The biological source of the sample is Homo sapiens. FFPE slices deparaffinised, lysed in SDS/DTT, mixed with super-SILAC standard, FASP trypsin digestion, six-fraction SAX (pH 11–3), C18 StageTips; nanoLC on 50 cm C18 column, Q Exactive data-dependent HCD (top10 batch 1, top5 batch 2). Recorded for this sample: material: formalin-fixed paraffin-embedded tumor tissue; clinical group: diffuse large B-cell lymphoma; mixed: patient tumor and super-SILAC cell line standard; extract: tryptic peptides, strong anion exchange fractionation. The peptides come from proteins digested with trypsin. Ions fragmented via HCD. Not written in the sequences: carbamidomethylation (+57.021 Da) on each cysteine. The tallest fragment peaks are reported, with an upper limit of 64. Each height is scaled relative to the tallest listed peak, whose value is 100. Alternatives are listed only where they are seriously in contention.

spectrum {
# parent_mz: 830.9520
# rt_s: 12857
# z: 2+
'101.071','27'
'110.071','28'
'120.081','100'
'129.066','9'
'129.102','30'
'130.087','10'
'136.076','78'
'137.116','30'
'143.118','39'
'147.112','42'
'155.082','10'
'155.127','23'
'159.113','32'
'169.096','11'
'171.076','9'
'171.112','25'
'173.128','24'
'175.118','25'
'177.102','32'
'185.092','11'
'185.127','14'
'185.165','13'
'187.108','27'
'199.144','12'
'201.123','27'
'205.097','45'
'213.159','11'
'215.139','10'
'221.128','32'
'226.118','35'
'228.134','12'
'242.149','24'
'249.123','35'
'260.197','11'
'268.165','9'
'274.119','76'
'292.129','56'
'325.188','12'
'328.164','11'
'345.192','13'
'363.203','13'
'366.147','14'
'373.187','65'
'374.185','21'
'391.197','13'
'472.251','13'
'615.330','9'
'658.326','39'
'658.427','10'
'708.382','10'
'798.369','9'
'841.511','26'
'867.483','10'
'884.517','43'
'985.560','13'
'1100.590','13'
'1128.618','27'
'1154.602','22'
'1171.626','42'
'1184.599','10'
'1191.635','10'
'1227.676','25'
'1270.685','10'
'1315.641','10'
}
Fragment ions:
147.112: y1 +K
260.197: y2 +I
658.427: y5 +LQ[Deamidated]R
884.517: y7 +PE
985.560: y8 +T
1100.590: y9 +D
1171.626: y10 +A
1270.685: y11 +V
205.097: b2 +GF
292.129: b3 +S
391.197: b4 +V
129.102: y1-H2O
130.087: y1-NH3
867.483: y7-NH3
1154.602: y10-NH3
274.119: b3-H2O
373.187: b4-H2O
472.251: b5-H2O
177.102: a2
363.203: a4
143.118: internal VA-CO
159.113: internal SV-CO
169.096: internal SV-H2O
171.112: internal VA
187.108: internal SV
199.144: internal VV
120.081: imm(F)
Peptide call: GFSVVADTPELQ[Deamidated]RIK
Reliability: 99%
Formula: C74H121N19O24
Precursor mass error: +3.8 ppm
Share of listed intensity explained: 52%
Bonds covered: 10 of 14
Taxon: Homo sapiens
Precursor neutral mass: 1659.889 Da
Residues the ladder does not order: G1-F2, P9-E10, L11-R13